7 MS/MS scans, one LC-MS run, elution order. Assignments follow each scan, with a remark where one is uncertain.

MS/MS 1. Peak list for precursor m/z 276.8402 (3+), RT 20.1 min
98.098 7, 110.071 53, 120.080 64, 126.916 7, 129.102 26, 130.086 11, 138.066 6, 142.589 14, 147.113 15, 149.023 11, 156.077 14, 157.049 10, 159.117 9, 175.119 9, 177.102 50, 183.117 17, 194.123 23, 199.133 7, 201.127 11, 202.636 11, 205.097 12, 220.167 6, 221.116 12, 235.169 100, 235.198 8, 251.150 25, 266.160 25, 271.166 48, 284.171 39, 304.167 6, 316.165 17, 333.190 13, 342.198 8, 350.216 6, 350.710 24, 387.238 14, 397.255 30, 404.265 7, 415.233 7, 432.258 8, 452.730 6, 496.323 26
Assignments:
* 120.080 = imm F
* 110.071 = imm H
* 177.102 = int. GF-CO
* 271.166 = parent-NH3^3+
* 284.171 = y2
* 397.255 = y3
* 129.102 = y1-H2O
* 496.323 = y4
* 266.160 = y2-H2O
* 251.150 = int. LH
* 350.710 = y6^2+
* 316.165 = b3-NH3
* 147.113 = y1
* 142.589 = y2^2+
* 333.190 = b3
* 205.097 = int. GF
* 130.086 = y1-NH3
* 432.258 = b4
* 342.198 = y6-NH3^2+
* 415.233 = b4-NH3
* 199.133 = y3^2+
* 404.265 = a4
* 350.216 = int. VLH
* 304.167 = int. GFV
Best match: KGFVLHK, high, 99%

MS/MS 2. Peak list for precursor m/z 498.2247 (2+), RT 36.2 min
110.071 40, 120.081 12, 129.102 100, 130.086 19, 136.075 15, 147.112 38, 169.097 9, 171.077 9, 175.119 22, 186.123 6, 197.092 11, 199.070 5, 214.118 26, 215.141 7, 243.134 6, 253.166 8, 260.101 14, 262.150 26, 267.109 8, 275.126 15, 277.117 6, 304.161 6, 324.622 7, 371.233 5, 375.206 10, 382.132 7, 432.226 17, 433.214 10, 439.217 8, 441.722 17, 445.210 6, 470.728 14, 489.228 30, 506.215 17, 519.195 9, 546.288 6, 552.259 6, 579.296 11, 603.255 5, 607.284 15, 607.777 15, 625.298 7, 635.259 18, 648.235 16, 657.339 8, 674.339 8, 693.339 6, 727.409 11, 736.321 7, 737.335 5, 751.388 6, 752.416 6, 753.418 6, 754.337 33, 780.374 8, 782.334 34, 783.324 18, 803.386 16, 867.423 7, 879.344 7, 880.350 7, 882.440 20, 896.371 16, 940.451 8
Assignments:
* 782.334 = y6
* 214.118 = b2
* 262.150 = y2
* 175.119 = y1
* 635.259 = y5
* 506.215 = y4
* 896.371 = y7
* 120.081 = imm F
* 197.092 = b2-NH3
* 880.350 = y7-NH3 13C
* 879.344 = y7-NH3
* 186.123 = a2
Best match: VNFEEDSR, high, 99%
Probably co-isolated: HHEDEIQYHEQEIER [z=4] - b2 275.126, y2 304.161, b4 519.195, y4 546.288, b5 648.235, y5 674.339, y6 803.386, y7 940.451

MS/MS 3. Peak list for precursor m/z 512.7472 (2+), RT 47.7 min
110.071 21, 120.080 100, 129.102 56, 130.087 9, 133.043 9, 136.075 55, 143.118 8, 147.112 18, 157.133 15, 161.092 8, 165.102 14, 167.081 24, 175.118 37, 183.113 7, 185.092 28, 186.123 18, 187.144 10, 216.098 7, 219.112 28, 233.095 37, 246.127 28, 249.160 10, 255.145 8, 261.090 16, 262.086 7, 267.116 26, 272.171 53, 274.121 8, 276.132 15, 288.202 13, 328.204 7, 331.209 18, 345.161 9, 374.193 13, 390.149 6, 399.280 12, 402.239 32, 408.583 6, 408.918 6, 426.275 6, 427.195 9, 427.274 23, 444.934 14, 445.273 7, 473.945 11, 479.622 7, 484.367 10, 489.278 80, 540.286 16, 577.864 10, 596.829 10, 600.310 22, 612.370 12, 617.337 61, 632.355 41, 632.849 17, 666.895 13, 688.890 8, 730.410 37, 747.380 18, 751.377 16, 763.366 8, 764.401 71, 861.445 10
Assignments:
* 120.080 = imm F
* 489.278 = y5
* 764.401 = y7
* 617.337 = y6
* 233.095 = a2
* 175.118 = y1
* 402.239 = y4
* 600.310 = y6-NH3
* 331.209 = y3
* 747.380 = y7-NH3
* 261.090 = b2
* 374.193 = y7-NH3^2+
* 216.098 = int. SAG
* 390.149 = b3-H2O
Best match: EMFQSAGVR, high, 99%

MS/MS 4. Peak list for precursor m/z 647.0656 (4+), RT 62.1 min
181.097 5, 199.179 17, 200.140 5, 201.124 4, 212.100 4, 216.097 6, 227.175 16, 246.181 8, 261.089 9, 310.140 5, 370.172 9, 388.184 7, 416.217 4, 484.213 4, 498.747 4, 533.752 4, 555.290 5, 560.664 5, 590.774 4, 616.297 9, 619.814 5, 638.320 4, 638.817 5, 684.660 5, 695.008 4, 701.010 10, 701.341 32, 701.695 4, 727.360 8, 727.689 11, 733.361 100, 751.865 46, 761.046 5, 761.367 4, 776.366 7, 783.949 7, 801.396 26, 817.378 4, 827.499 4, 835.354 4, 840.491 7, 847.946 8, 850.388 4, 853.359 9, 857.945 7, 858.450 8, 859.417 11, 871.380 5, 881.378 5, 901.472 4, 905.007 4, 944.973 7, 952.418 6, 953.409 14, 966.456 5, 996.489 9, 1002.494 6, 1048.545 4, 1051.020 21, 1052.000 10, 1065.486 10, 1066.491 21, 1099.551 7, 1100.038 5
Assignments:
* 733.361 = y19^3+
* 751.865 = y12^2+
* 701.341 = y11^2+
* 801.396 = y13^2+
* 1051.020 = y18^2+
* 859.417 = y7
* 701.010 = y18^3+
* 616.297 = y5
* 853.359 = b10-H2O
* 370.172 = b5-H2O
* 996.489 = y8
* 858.450 = y14^2+ 13C
* 1099.551 = y19^2+
* 857.945 = y14^2+
* 944.973 = y16^2+
* 388.184 = b5
* 1002.494 = y17^2+
* 216.097 = int. TGG
* 555.290 = y9^2+
* 310.140 = int. PPD
* 619.814 = y10^2+
* 966.456 = b11-H2O
* 871.380 = b10
* 901.472 = y15^2+
* 212.100 = b3-H2O
* 498.747 = y8^2+
* 201.124 = int. SL
Best match: ATGGTPPDSSLVTYELHSRPEQDK, high, 99%

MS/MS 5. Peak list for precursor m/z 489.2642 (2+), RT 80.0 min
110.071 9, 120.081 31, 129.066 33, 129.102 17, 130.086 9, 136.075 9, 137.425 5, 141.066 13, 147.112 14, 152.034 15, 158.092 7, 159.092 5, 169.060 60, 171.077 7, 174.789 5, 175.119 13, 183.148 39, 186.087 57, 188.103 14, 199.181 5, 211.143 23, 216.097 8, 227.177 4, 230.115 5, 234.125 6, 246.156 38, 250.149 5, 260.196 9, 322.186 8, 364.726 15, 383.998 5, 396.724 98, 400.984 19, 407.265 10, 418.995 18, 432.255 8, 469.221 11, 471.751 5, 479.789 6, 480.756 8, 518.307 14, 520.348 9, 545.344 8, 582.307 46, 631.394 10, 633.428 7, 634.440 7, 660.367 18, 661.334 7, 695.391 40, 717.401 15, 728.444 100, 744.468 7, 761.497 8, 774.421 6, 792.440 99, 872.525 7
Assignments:
* 728.444 = y6-CH4SO
* 792.440 = y6
* 396.724 = y6^2+
* 169.060 = b2-NH3
* 186.087 = b2
* 582.307 = y4
* 695.391 = y5
* 183.148 = int. PL-CO
* 120.081 = imm F
* 211.143 = int. PL
* 364.726 = y6-CH4SO^2+
* 518.307 = y4-CH4SO
* 175.119 = y1
* 469.221 = y3
* 631.394 = y5-CH4SO
* 322.186 = y2
* 480.756 = parent-NH3^2+
* 158.092 = a2
* 199.181 = int. LL-CO
* 227.177 = int. LL
Best match: GQPLLM(ox)FR, high, 99%

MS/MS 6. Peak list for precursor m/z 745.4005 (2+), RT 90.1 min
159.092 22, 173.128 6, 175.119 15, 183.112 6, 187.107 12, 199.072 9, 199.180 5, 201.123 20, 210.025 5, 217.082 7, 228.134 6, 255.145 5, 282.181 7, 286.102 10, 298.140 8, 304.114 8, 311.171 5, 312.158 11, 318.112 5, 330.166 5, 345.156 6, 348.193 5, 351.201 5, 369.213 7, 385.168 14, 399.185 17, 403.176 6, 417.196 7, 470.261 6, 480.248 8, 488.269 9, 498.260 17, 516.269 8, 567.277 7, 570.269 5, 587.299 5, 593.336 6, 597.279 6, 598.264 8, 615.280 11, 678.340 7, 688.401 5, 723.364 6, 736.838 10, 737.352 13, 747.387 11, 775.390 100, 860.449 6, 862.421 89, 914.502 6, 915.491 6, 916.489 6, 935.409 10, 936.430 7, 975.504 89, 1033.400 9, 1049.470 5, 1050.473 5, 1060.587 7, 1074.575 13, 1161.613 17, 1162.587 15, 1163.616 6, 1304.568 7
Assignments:
* 775.390 = b8
* 862.421 = b9
* 975.504 = b10
* 201.123 = int. SL
* 498.260 = y5-NH3
* 175.119 = y1
* 1074.575 = b11
* 678.340 = b7
* 173.128 = int. SL-CO
* 183.112 = int. SL-H2O
Best match: TTSGALFPSLVPGSR, very low, 30%; else SLYTSMARPPLPR isolated at M+1, very low, 5%
Another sequence also explains some of the peaks.

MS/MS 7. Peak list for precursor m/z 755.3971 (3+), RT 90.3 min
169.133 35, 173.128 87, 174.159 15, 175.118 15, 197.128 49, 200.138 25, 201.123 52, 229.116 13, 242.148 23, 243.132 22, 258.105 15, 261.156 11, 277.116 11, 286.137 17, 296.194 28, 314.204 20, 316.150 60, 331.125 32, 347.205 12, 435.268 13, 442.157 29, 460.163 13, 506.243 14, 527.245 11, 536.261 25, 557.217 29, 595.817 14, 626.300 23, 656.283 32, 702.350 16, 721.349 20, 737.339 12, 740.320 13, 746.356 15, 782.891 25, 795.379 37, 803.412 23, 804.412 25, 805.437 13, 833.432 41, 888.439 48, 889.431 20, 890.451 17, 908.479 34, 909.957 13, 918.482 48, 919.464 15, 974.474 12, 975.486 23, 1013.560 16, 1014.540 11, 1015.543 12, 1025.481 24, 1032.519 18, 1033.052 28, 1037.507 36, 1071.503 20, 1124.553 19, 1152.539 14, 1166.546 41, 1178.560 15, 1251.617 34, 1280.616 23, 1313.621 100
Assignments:
* 173.128 = a2
* 316.150 = b3
* 201.123 = b2
* 888.439 = y9
* 918.482 = y19^2+
* 833.432 = y17^2+
* 331.125 = int. GDSA
* 1025.481 = y10
* 1124.553 = y11
* 1032.519 = y21^2+
* 286.137 = int. DLG
* 909.957 = y19-NH3^2+
* 261.156 = y2
Best match: TVDLGLTGNLGVVHPSLGDSANK, fairly high, 90%

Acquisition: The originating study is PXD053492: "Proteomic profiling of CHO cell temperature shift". The sample comes from Cricetulus griseus. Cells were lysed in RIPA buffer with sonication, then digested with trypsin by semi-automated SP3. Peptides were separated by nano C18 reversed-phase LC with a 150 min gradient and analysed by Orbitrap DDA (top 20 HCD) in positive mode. Sample conditions: strain: CHO-K1 (monoclonal antibody producing); material: cells; medium: SFM-II; treatment: temperature shift to 31 °C. Protease: trypsin. Spectra from Orbitrap Eclipse, fragmentation method HCD.